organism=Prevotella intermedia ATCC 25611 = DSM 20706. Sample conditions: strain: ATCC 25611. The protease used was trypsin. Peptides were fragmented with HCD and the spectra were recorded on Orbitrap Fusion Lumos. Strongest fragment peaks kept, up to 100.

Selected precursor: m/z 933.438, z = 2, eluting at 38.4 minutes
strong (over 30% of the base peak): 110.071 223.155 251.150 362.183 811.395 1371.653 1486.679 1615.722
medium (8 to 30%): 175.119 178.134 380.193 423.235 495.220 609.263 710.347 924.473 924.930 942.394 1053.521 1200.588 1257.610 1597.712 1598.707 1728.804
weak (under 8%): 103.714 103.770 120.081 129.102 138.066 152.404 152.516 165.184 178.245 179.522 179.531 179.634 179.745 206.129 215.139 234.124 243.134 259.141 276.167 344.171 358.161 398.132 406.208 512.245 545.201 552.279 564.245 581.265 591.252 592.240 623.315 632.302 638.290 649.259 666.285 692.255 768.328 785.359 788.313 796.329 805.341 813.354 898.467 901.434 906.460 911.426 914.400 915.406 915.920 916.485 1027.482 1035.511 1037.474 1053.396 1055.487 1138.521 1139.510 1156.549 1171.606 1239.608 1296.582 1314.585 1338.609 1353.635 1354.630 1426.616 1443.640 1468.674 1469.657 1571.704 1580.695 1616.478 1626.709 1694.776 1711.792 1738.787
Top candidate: HLEDNGFEITSAEFTR, confident
Intensity explained: 90%
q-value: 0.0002
Order taken from the database: none
Marked peaks: 110.071: H immonium | 120.081: F immonium | 175.119: y1 | 215.139: int. IT | 223.155: a2 | 243.134: int. LE | 251.150: b2 | 259.141: y2-NH3 | 276.167: y2 | 358.161: int. LED | 362.183: b3-H2O | 380.193: b3 | 406.208: y3-NH3 | 423.235: y3 | 495.220: b4 | 552.279: y4 | 581.265: a5 | 591.252: b5-H2O | 592.240: b5-NH3 | 609.263: b5 | 623.315: y5 | 638.290: a6 | 649.259: b6-NH3 | 666.285: b6 | 710.347: y6 | 785.359: a7 | 796.329: b7-NH3 | 811.395: y7 | 813.354: b7 | 906.460: y8-H2O | 914.400: a8 | 915.406: a8 iso1 | 924.473: y8 | 924.930: p-NH3++ | 942.394: b8 | 1027.482: a9 | 1035.511: y9-H2O | 1037.474: b9-H2O | 1053.521: y9 | 1055.487: b9 | 1138.521: b10-H2O | 1139.510: b10-NH3 | 1200.588: y10 | 1239.608: y11-H2O | 1257.610: y11 | 1296.582: b12-H2O | 1314.585: b12 | 1353.635: y12-H2O | 1354.630: y12-NH3 | 1371.653: y12 | 1426.616: b13-NH3 | 1443.640: b13 | 1468.674: y13-H2O | 1469.657: y13-NH3 | 1486.679: y13 | 1597.712: y14-H2O | 1598.707: y14-NH3 | 1615.722: y14 | 1711.792: y15-NH3 | 1728.804: y15